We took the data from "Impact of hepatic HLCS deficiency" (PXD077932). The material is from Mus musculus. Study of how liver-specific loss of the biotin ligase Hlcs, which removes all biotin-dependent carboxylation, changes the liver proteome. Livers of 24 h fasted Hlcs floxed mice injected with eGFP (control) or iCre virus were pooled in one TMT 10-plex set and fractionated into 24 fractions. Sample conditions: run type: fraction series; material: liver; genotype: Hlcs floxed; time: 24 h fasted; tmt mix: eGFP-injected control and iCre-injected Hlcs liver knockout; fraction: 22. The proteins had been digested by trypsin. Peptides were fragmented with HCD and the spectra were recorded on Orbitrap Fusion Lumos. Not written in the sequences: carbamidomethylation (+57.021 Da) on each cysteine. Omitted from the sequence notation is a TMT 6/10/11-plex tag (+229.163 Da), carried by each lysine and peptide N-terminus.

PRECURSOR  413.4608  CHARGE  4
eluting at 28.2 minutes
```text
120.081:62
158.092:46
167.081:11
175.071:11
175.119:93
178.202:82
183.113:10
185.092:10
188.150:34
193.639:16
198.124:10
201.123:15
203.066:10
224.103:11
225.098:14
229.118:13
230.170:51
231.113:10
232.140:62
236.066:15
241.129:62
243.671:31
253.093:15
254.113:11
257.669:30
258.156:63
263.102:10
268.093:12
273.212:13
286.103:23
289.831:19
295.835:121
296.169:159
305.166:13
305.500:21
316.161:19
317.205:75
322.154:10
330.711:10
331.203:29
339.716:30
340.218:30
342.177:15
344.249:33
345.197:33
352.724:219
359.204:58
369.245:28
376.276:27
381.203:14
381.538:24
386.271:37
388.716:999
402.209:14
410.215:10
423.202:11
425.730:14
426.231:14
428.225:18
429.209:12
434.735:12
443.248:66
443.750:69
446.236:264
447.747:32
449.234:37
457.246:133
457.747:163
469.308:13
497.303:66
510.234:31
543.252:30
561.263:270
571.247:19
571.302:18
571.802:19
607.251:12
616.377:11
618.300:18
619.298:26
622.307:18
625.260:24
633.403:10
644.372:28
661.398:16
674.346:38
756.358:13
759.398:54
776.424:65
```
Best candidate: RQFDHLDSTM[Oxidation]R, near certain
Chemical formula: C66[13C]4H112N21[15N]O22S
Precursor mass error: -0.4 ppm
Matched intensity: 59%
Cleavages seen: 10 of 10
Species: Mus musculus
Observed mass: 1649.814 Da
Ions assigned: 120.08 = imm F, 158.09 = y1-NH3, 175.07 = internal DS-CO, 175.12 = y1, 193.64 = b1 2+, 201.12 = internal LD-CO, 203.07 = internal DS, 225.10 = internal DH-CO, 229.12 = internal LD, 230.17 = whole tag, 253.09 = internal DH, 257.67 = b2 2+, 258.16 = y2-CH4SO, 263.10 = internal FD, 305.17 = b5 3+, 322.15 = y2, 331.20 = b3 2+, 359.20 = y3-CH4SO, 381.20 = b7 3+, 386.27 = b1, 388.72 = b4 2+, 410.22 = b8 3+, 423.20 = y3, 446.24 = y4-CH4SO, 457.25 = b5 2+, 497.30 = b2-NH3, 510.23 = y4, 561.26 = y5-CH4SO, 571.30 = b7 2+, 571.80 = b7 2+ M+1, 607.25 = y5-H2O, 625.26 = y5, 633.40 = a3, 644.37 = b3-NH3, 661.40 = b3, 674.35 = y6-CH4SO, 759.40 = b4-NH3, 776.42 = b4